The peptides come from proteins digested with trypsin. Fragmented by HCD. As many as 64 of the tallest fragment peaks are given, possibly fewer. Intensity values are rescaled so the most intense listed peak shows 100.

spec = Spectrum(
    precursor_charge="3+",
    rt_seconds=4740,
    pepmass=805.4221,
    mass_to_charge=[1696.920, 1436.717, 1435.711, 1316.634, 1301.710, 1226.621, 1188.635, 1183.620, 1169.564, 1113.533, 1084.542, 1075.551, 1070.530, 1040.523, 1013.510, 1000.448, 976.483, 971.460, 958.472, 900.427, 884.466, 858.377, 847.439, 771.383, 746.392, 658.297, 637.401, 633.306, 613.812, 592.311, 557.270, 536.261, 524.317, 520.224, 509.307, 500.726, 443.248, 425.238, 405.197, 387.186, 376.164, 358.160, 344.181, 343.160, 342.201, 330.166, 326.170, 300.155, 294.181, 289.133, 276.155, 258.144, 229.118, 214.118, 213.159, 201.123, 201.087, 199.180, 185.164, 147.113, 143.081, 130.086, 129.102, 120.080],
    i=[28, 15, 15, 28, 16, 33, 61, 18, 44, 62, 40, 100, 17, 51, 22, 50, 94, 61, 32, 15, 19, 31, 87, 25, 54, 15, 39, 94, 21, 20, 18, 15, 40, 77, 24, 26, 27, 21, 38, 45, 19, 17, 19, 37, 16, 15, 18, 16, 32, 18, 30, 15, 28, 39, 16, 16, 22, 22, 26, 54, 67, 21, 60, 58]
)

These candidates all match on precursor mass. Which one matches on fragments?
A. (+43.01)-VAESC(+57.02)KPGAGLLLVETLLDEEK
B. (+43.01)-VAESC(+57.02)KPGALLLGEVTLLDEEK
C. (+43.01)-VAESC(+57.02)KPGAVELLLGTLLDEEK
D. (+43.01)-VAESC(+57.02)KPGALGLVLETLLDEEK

A: (+43.01)-VAESC(+57.02)KPGAGLLLVETLLDEEK. Counting the matched b and y ions gives 21 for A, 12 for B, 11 for C and 18 for D.

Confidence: confident, 99%
Ion assignments: 147.11 = y1, 276.16 = y2, 405.20 = y3, 520.22 = y4, 633.31 = y5, 746.39 = y6, 847.44 = y7, 976.48 = y8, 1075.55 = y9, 1188.64 = y10, 1301.71 = y11, 1696.92 = y16, 143.08 = b1, 214.12 = b2, 343.16 = b3, 1000.45 = b10, 500.73 = b10++, 1113.53 = b11, 557.27 = b11++, 1226.62 = b12, 613.81 = b12++, 129.10 = y1-H2O, 130.09 = y1-NH3, 258.14 = y2-H2O, 387.19 = y3-H2O, 958.47 = y8-H2O, 185.16 = internal-LV-CO, 201.09 = internal-AE, 201.12 = internal-VE-CO, 213.16 = internal-LV, 229.12 = internal-VE, 289.13 = internal-C(+57.02)K, 326.17 = internal-ETL-H2O, 330.17 = internal-VET, 342.20 = internal-LVE, 344.18 = internal-ETL, 358.16 = internal-LDE, 376.16 = internal-SC(+57.02)K, 443.25 = internal-LVET, 509.31 = internal-PGAGLL